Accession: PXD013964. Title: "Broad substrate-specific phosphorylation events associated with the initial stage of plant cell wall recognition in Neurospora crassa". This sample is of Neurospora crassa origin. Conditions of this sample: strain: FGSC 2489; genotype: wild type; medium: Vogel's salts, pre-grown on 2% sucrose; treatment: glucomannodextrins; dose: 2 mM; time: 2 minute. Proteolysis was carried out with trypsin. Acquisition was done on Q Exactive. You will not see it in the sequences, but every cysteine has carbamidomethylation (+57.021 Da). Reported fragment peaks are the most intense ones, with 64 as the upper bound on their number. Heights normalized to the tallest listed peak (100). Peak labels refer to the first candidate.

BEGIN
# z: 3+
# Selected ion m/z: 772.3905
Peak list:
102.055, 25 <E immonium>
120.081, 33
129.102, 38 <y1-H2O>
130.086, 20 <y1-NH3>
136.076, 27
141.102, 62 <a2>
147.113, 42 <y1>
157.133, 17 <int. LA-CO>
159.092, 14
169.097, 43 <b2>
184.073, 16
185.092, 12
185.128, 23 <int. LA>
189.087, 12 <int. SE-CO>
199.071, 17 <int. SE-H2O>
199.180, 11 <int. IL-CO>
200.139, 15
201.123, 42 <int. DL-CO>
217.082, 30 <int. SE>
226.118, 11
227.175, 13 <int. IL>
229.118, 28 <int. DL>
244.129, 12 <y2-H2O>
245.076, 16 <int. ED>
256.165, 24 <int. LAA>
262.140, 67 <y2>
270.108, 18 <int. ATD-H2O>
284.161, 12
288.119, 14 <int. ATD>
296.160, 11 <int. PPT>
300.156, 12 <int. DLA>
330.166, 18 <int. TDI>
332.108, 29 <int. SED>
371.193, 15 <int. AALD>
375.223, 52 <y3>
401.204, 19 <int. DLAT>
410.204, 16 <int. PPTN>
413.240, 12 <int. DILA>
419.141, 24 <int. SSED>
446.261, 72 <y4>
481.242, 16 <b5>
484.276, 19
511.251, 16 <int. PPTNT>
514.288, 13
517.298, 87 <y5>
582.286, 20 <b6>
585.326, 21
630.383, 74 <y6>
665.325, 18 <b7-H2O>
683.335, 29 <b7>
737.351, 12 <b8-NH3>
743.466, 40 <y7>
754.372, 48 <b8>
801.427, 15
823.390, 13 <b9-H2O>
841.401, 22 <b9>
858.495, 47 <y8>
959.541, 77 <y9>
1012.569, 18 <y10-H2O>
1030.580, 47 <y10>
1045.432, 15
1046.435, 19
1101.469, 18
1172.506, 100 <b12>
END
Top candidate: APPTNTTASSEDLATDILAALDK [99%]
Calculated mass: 2314.1540 Da; Matched intensity: 85%; Bonds covered: 17 of 22; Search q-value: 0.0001; Source protein: Phenylalanine--tRNA ligase alpha subunit (NCU05095, Q1K5N8); Order not shown by the fragments: A1-P2, P3-N5, S10-D12